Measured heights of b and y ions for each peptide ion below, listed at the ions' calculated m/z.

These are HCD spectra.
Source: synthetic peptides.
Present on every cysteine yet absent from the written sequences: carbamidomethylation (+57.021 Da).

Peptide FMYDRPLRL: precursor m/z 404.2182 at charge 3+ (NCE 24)
132.102 | 3 [y1]
279.116 | 36 [b2]
327.724 | 52 [y5²⁺]
357.157 | 3 [b5²⁺]
385.238 | 33 [y6²⁺]
466.769 | 999 [y7²⁺]
498.340 | 13 [y4]
532.289 | 673 [y8²⁺]

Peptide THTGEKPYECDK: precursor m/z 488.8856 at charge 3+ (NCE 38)
147.113 | 276 [y1]
239.114 | 999 [b2]
262.140 | 62 [y2]
340.162 | 183 [b3]
406.168 | 300 [y6²⁺]
422.170 | 385 [y3]
470.216 | 122 [y7²⁺]
526.226 | 125 [b5]
551.213 | 247 [y4]
613.772 | 96 [y10²⁺]
714.276 | 461 [y5]
811.329 | 739 [y6]

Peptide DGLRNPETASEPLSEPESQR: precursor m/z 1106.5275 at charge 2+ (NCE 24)
175.119 | 34 [y1]
390.210 | 95 [y3]
442.241 | 39 [b4]
556.284 | 75 [b5]
616.305 | 126 [y5]
782.379 | 37 [b7]
1042.516 | 118 [y9]
1049.014 | 999 [y19²⁺]
1170.539 | 94 [b11]
1171.559 | 34 [y10]
1430.676 | 45 [y13]
1596.750 | 87 [b15]
1656.771 | 50 [y15]
1770.814 | 28 [y16]
1822.845 | 42 [b17]

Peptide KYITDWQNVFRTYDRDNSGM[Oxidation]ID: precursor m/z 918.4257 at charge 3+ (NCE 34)
134.045 | 113 [y1]
292.166 | 999 [b2]
405.250 | 899 [b3]
506.297 | 92 [b4]
621.324 | 376 [b5]
803.352 | 117 [y13²⁺]
807.404 | 106 [b6]
915.944 | 123 [b14²⁺]
923.389 | 357 [y8]
973.937 | 147 [y16²⁺]
1049.505 | 238 [b8]
1066.976 | 571 [y17²⁺]
1124.490 | 287 [y18²⁺]
1175.014 | 928 [y19²⁺]
1231.556 | 737 [y20²⁺]
1313.087 | 438 [y21²⁺]

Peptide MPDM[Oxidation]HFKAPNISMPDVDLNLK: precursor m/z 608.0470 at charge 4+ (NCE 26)
147.113 | 77 [y1]
244.166 | 18 [y4²⁺]
260.197 | 16 [y2]
374.240 | 25 [y3]
457.253 | 999 [y8²⁺]
462.550 | 75 [b12³⁺]
487.324 | 49 [y4]
506.230 | 56 [b13³⁺]
522.773 | 69 [y9²⁺]
593.263 | 20 [b10²⁺]
602.351 | 288 [y5]
649.805 | 81 [b11²⁺]
693.321 | 300 [b12²⁺]
701.419 | 134 [y6]
758.841 | 175 [b13²⁺]
816.446 | 158 [y7]
864.881 | 78 [b15²⁺]
913.499 | 860 [y8]
1044.539 | 81 [y9]

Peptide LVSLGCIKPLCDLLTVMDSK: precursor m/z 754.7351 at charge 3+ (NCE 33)
147.113 | 76 [y1]
213.160 | 725 [b2]
234.145 | 461 [y2]
300.192 | 315 [b3]
349.172 | 227 [y3]
480.212 | 343 [y4]
579.281 | 226 [y5]
630.328 | 24 [b6]
678.854 | 45 [b12²⁺]
680.328 | 404 [y6]
696.349 | 112 [y12²⁺]
743.412 | 22 [b7]
760.397 | 257 [y13²⁺]
793.412 | 233 [y7]
816.939 | 51 [y14²⁺]
896.954 | 124 [y15²⁺]
906.496 | 120 [y8]
925.465 | 551 [y16²⁺]
982.007 | 127 [y17²⁺]
1021.523 | 88 [y9]
1025.523 | 999 [y18²⁺]
1075.057 | 82 [y19²⁺]
1181.554 | 67 [y10]
1294.638 | 48 [y11]
1356.701 | 32 [b12]
1391.691 | 635 [y12]
1519.786 | 109 [y13]

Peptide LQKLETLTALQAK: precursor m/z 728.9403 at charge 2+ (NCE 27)
147.113 | 61 [y1]
218.150 | 114 [y2]
242.150 | 601 [b2]
346.208 | 111 [y3]
370.245 | 150 [b3]
459.293 | 81 [y4]
483.329 | 324 [b4]
499.798 | 15 [b9²⁺]
530.330 | 92 [y5]
556.340 | 11 [b10²⁺]
608.369 | 999 [y11²⁺]
612.372 | 144 [b5]
620.369 | 17 [b11²⁺]
631.377 | 199 [y6]
672.398 | 116 [y12²⁺]
713.419 | 50 [b6]
744.461 | 131 [y7]
826.503 | 74 [b7]
845.509 | 325 [y8]
927.551 | 32 [b8]
974.552 | 600 [y9]
998.588 | 67 [b9]
1087.636 | 633 [y10]
1111.672 | 57 [b10]
1215.731 | 400 [y11]
1239.731 | 47 [b11]
1310.768 | 21 [b12]

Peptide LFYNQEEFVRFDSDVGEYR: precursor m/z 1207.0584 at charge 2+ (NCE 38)
175.119 | 289 [y1]
261.160 | 303 [b2]
338.182 | 594 [y2]
623.315 | 999 [y5]
745.357 | 119 [y12²⁺]
809.878 | 62 [y13²⁺]
825.374 | 516 [y7]
940.401 | 52 [y8]
1087.469 | 125 [y9]
1588.743 | 60 [b12]
1790.802 | 39 [b14]